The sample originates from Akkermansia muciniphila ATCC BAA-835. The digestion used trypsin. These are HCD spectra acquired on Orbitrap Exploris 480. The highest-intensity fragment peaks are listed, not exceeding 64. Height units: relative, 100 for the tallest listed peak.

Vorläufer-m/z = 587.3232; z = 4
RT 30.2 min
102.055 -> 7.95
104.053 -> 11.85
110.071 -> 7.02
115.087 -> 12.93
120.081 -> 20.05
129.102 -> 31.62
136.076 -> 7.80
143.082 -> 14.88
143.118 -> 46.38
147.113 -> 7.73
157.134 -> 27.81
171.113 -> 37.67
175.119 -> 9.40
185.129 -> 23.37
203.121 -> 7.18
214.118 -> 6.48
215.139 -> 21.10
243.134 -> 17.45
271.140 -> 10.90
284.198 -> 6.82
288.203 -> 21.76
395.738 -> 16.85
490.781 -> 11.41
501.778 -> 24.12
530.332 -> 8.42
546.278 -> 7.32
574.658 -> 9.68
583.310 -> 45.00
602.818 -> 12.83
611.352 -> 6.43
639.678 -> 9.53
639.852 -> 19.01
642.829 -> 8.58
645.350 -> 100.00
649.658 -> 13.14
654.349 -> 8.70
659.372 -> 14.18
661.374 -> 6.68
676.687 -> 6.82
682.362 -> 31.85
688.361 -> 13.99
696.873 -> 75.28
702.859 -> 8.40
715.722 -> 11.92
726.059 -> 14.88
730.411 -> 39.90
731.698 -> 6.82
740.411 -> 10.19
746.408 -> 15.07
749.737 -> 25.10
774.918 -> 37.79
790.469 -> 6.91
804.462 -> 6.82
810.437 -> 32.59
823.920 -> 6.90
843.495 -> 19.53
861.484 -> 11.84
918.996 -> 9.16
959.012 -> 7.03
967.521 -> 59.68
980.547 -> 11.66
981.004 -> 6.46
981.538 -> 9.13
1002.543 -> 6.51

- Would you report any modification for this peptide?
  No modifications to list.

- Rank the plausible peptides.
  VALEPDNKELKEHLAELELR
P(correct): 99%

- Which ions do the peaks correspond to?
  102.06 Imm-E, 110.07 Imm-H, 143.12 a2, 157.13 internal-AL-CO, 171.11 b2, 175.12 y1, 185.13 internal-AL, 215.14 internal-LE-CO, 243.13 internal-LE, 284.20 b3, 288.20 y2, 490.78 y8 2+, 530.33 y4, 574.66 y14 3+, 645.35 y16 3+, 659.37 y5, 688.36 y17 3+, 726.06 y18 3+, 730.41 y6, 740.41 y12 2+, 749.74 y19 3+, 804.46 y13 2+, 843.50 y7, 861.48 y14 2+, 919.00 y15 2+, 959.01 y16-NH3 2+, 967.52 y16 2+, 980.55 y8
Another precursor seems to contribute: AAAGVNIYPDGAAFRLR, charge 3, m/z 587.99; its peaks: 143.08 b2, 214.12 b3, 271.14 b4, 790.47 y7, 1002.54 y9